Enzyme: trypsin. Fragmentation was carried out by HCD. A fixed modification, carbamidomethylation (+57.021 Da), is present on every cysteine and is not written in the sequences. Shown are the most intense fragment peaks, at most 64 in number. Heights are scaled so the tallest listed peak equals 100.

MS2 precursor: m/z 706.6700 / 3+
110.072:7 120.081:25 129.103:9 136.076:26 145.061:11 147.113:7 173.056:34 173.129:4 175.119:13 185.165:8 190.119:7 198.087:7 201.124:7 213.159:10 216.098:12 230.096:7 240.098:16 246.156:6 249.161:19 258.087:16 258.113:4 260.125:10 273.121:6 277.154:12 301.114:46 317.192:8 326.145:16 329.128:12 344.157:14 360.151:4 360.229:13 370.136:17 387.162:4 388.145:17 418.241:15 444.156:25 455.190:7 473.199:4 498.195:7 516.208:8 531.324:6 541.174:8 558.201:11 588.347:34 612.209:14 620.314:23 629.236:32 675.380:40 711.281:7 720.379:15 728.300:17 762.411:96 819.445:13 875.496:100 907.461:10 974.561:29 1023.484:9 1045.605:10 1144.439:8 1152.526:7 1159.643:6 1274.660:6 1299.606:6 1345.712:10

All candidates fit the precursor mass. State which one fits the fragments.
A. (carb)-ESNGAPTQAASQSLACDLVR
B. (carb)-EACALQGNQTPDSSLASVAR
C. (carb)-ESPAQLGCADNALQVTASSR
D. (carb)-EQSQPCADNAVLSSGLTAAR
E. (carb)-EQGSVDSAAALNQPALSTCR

(carb)-EQSQPCADNAVLSSGLTAAR, candidate D.

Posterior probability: 0.99
Peak assignments: a1 (145.061) | b1 (173.056) | internal-LS-CO (173.129) | y1 (175.119) | internal-VL-CO (185.165) | internal-QS-H2O (198.087) | internal-LS (201.124) | internal-VL (213.159) | internal-QS (216.098) | y2 (246.156) | a2 (273.121) | b2 (301.114) | y3 (317.192) | internal-QSQ-H2O (326.145) | internal-PCA (329.128) | internal-QSQ (344.157) | a3 (360.151) | b3-H2O (370.136) | b3 (388.145) | y4 (418.241) | internal-PCAD (444.156) | b4-H2O (498.195) | b4 (516.208) | y5 (531.324) | internal-PCADN (558.201) | y6 (588.347) | internal-PCADNA (629.236) | y7 (675.380) | y8 (762.411) | y9 (875.496) | y10 (974.561) | y11 (1045.605) | b10 (1144.439) | y12 (1159.643) | y13 (1274.660) | y14 (1345.712)